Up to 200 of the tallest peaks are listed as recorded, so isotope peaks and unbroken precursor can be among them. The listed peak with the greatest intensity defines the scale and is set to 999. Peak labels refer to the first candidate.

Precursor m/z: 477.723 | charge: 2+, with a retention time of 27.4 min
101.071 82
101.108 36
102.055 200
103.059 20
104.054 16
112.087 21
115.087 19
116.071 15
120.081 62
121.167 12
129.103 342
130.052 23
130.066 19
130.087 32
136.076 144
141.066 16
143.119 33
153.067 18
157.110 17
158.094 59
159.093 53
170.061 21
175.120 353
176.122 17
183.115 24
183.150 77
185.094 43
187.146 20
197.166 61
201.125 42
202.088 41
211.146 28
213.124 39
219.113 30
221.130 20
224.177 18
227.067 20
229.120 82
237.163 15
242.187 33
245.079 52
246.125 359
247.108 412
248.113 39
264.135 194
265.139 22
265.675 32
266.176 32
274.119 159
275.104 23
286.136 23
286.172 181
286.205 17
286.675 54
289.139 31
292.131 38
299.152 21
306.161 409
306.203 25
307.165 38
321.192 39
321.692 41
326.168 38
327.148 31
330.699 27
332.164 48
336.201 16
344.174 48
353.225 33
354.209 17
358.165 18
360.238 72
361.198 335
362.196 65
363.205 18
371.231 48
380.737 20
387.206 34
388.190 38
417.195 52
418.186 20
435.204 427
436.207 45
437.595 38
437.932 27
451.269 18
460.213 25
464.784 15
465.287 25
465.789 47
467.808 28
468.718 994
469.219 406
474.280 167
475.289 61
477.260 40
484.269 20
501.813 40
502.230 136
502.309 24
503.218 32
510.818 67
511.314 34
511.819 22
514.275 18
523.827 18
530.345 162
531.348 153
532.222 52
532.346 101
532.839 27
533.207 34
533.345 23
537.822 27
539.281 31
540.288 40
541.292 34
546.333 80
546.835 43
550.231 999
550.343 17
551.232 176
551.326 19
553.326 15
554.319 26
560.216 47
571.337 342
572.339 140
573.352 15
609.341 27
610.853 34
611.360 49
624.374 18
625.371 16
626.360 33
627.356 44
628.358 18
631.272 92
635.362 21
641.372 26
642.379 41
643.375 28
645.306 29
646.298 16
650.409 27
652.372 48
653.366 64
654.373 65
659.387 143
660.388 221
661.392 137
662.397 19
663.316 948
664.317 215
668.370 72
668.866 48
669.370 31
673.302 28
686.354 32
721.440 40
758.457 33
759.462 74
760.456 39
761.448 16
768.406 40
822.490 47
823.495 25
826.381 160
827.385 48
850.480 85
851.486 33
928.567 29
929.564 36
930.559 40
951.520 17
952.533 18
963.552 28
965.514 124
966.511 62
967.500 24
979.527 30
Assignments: 101.071 [a1], 102.055 [immonium E], 103.059 [immonium E isotope], 104.054 [immonium M], 112.087 [immonium R-NH3], 136.076 [immonium Y], 157.110 [y1-H2O], 158.094 [y1-NH3], 175.120 [y1], 176.122 [y1 isotope], 201.125 [int. LD-CO], 227.067 [int. DE-H2O], 229.120 [int. LD], 245.079 [int. DE], 264.135 [a2], 265.139 [a2 isotope], 274.119 [b2-H2O], 275.104 [b2-NH3], 292.131 [b2], 306.161 [y2], 307.165 [y2 isotope], 332.164 [y5²⁺], 358.165 [int. LDE], 387.206 [b3-H2O], 388.190 [b3-NH3], 417.195 [y3-H2O], 435.204 [y3], 436.207 [y3 isotope], 468.718 [parent-H2O²⁺], 469.219 [parent-H2O²⁺ isotope], 502.230 [b4-H2O], 503.218 [b4-NH3], 532.222 [y4-H2O], 533.207 [y4-NH3], 550.231 [y4], 551.232 [y4 isotope], 631.272 [b5-H2O], 645.306 [y5-H2O], 663.316 [y5], 664.317 [y5 isotope], 826.381 [y6], 827.385 [y6 isotope]
Proposed sequence: QYLDEMR - firm, 99%
Mods: none | Matched intensity: 48% | Protein match: Fe-S oxidoreductase (SAMN02745219_00879, A0A1M6DAP5) | Location: 37-43 | Neutral mass: 953.431 Da | Cleavage: one end was not made by the enzyme

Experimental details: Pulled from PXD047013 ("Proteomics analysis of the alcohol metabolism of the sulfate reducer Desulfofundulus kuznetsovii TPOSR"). The sample material stems from Desulfofundulus sp. TPOSR. Recorded for this sample: strain: TPOSR (DSM 110707); genome: GCF_011393055.1; material: cells; treatment: lactate (20 mM) as electron donor; time: mid-exponential phase. The enzyme used for digestion was trypsin. Acquisition: HCD on Orbitrap Exploris 480.